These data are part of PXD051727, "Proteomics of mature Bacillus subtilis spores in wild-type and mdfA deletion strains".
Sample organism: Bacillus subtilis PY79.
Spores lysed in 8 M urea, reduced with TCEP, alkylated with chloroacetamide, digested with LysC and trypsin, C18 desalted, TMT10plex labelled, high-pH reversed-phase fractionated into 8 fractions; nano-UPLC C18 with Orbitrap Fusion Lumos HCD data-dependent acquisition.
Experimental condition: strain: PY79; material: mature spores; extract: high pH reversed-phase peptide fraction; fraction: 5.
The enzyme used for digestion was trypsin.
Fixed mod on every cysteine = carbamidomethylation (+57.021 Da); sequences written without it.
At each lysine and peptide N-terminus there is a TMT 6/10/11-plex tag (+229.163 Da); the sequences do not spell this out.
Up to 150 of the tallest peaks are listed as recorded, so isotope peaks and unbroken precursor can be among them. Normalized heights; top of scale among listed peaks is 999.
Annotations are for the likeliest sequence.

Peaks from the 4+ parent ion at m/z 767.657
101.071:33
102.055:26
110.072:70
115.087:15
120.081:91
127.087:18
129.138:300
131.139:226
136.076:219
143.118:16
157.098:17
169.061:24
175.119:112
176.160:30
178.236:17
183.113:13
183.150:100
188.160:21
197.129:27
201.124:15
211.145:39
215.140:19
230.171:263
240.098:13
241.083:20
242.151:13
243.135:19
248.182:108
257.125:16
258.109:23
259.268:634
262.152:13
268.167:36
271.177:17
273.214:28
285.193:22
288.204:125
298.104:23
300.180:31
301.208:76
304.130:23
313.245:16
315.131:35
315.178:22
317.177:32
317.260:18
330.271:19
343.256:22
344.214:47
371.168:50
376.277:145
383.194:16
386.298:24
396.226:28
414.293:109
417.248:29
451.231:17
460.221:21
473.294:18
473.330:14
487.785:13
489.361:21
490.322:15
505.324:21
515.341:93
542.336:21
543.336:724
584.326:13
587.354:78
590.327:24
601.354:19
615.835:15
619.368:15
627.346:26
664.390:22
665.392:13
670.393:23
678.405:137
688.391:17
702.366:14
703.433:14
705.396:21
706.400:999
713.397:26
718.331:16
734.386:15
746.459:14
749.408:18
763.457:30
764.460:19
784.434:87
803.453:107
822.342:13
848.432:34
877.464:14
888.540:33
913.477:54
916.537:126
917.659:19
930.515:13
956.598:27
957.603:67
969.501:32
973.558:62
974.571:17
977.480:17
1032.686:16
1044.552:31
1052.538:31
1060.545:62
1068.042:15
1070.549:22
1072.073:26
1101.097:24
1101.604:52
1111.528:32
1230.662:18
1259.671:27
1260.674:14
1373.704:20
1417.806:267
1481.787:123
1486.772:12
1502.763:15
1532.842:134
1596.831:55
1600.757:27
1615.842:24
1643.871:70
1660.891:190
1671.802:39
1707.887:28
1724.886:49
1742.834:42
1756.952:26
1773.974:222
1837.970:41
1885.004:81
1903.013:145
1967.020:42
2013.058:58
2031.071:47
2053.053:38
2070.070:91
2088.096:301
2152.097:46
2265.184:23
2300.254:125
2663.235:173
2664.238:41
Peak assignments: y1 +R at 175.12, y2 +I at 288.20, y3 +E at 417.25, y5 +GI at 587.35, y6 +M[Oxidation] at 734.39, y7 +N at 848.43, y8 +E at 977.48, y11 +DKF at 1596.83, y12 +Q at 1724.89, y13 +L at 1837.97, y14 +E at 1967.02, y16 +GQ at 2152.10, y17 +L at 2265.18, b1 +A at 301.21, b2 +L at 414.29, b3 +E at 543.34, b4 +Y at 706.40, b5 +P at 803.45, b6 +L at 916.54, b7 +G at 973.56, b9 +QE at 1230.66, y2-NH3 at 271.18, y6-CH4SO at 670.39, y7-CH4SO at 784.43, y8-CH4SO at 913.48, y9-CH4SO at 1060.55, y10-CH4SO at 1417.81, y12-CH4SO at 1660.89, y13-CH4SO at 1773.97, y14-CH4SO at 1903.01, y15-CH4SO at 2031.07, y16-CH4SO at 2088.10, y16-NH3++ at 1068.04, b4-H2O at 688.39, a1 at 273.21, a2 at 386.30, a3 at 515.34, a4 at 678.41, a6 at 888.54, PL-CO internal at 183.15, PL internal at 211.15, LE-CO internal at 215.14, QE-H2O internal at 240.10, LQ internal at 242.15, LE internal at 243.14, QE internal at 258.11, PLG internal at 268.17, GQE internal at 315.13, PLGQ internal at 396.23, DK internal at 473.29, QDK internal at 601.35, DKFE internal at 749.41, imm Q at 101.07, imm E at 102.06, imm F at 120.08, imm Y at 136.08, cleaved tag at 230.17, reporter ion at 129.14, reporter ion at 131.14
Best candidate: ALEYPLGQELQDKFENM[Oxidation]GIEIR, 99%
Modified residues: oxidation on M17
Molecular formula: C131[13C]8H221N31[15N]2O42S
Explained intensity: 63%
Cleavages seen: 18 of 21
Source protein: Spore photoproduct lyase (splB, P37956)
Observed mass: 3066.599 Da